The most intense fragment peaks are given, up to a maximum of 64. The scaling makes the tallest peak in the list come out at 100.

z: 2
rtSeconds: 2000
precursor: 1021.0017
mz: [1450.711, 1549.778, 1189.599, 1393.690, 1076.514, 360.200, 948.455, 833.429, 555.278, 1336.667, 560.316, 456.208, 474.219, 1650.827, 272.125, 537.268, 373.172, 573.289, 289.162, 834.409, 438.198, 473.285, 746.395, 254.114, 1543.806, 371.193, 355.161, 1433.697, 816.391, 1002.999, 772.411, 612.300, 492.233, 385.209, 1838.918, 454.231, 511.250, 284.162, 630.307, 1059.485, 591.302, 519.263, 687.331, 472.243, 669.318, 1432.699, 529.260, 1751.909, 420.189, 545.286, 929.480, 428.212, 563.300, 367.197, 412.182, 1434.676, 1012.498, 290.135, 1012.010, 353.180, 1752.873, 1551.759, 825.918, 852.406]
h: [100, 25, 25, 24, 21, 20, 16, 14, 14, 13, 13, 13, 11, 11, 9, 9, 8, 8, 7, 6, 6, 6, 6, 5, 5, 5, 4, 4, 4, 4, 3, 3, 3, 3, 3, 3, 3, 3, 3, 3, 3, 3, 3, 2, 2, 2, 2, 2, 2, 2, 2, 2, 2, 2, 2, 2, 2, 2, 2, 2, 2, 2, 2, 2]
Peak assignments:
b3-H2O: 272.125
y2: 289.162
b3: 290.135
y3: 360.200
b4-H2O: 373.172
y4: 473.285
b5-H2O: 474.219
b5: 492.233
y5: 560.316
b6-H2O: 573.289
b6: 591.302
b7-H2O: 630.307
b8-H2O: 687.331
y6: 746.395
y15++: 825.918
y7: 833.429
b9-H2O: 834.409
b9: 852.406
y8: 948.455
parent-NH3++: 1012.498
y9-NH3: 1059.485
y9: 1076.514
y10: 1189.599
y11: 1336.667
y12: 1393.690
y13-H2O: 1432.699
y13: 1450.711
y14: 1549.778
y15: 1650.827
y17: 1838.918
Top hit: TTSTTVGGFLQDSWSIANR
How sure: almost certain
Modifications: none; Monoisotopic mass: 2039.9912 Da; Share of listed intensity explained: 75%; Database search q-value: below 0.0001; Precursor neutral mass: 2039.989 Da; Stretches of unproven order: N18-R19

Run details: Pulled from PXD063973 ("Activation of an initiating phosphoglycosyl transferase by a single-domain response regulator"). The biological material was derived from Myxococcus xanthus DK 1622. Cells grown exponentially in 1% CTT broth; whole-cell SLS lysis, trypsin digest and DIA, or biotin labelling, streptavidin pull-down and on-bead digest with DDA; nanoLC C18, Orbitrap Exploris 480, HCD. Recorded for this sample: strain: DK1622 background; material: cells. Proteins were cut into peptides with trypsin. Fragmentation: HCD; instrument: Orbitrap Exploris 480.